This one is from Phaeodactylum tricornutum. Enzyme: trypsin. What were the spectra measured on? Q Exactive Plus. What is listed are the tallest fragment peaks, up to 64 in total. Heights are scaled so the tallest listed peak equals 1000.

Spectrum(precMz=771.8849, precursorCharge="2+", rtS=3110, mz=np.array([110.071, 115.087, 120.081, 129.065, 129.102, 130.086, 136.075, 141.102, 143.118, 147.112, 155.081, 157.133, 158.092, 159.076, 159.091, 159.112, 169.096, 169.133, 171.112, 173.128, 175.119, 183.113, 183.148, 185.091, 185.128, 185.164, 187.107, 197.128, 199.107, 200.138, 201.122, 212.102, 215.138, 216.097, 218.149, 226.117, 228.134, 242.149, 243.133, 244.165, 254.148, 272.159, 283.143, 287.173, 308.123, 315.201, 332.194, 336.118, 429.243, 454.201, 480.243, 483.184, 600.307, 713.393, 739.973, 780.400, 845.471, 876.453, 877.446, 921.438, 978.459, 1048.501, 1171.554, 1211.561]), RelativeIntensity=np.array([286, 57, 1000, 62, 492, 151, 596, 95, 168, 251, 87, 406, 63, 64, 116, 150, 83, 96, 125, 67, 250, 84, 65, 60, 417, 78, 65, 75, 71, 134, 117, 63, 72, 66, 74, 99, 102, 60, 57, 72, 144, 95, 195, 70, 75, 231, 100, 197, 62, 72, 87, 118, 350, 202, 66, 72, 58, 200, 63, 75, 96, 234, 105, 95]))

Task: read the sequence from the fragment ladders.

The precursor appears at m/z 771.8849 with charge 2+; its neutral mass is 1541.755 Da.

Here is the y series, read from the C-terminus and starting from water plus a proton (19.018):
y1 147.112: +128.094 = K
y2 218.149: +71.037 = A
y3 315.201: +97.052 = P
y4 429.243: +114.042 = N
y6 600.307: +171.064 = a mass that would fit G + N
y7 713.393: +113.086 = L/I
y8 876.453: +163.060 = Y
y9 1048.501: +172.048 = D(+57.02)
y10 1211.561: +163.060 = Y
From the last y ion to the whole peptide (MH+): 331.20 = unidentified residues

b fragments, read from the N-terminus, starting with one proton (1.007):
b2 185.128: +184.121 = a mass that would fit A + L/I
b3 332.194: +147.066 = F

The steps fix [184.121 Da]FYD[Carbamidomethyl]YL[171.064 Da]NPAK, where a mass stands for residues that they leave open. L = Leu or Ile.

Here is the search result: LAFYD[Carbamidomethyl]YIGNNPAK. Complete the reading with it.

184.121 Da is LA, whose residues add up to 184.121.
171.064 Da is GN, whose residues add up to 171.064.
Whole peptide: calculated 1541.751 Da, measured 1541.755.

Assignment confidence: good
Interpreted peaks: 120.081 -> Imm-F, 129.102 -> y1-H2O, 130.086 -> y1-NH3, 136.075 -> Imm-Y, 141.102 -> internal PA-CO, 143.118 -> internal IG-CO, 147.112 -> y1, 157.133 -> a2, 169.096 -> internal PA, 171.112 -> internal IG, 185.128 -> b2, 200.138 -> y2-H2O, 201.122 -> y2-NH3, 212.102 -> internal NP, 218.149 -> y2, 308.123 -> internal YD[Carbamidomethyl]-CO, 315.201 -> y3, 332.194 -> b3, 336.118 -> internal YD[Carbamidomethyl], 429.243 -> y4, 483.184 -> internal FYD[Carbamidomethyl], 600.307 -> y6, 713.393 -> y7, 876.453 -> y8, 1048.501 -> y9, 1211.561 -> y10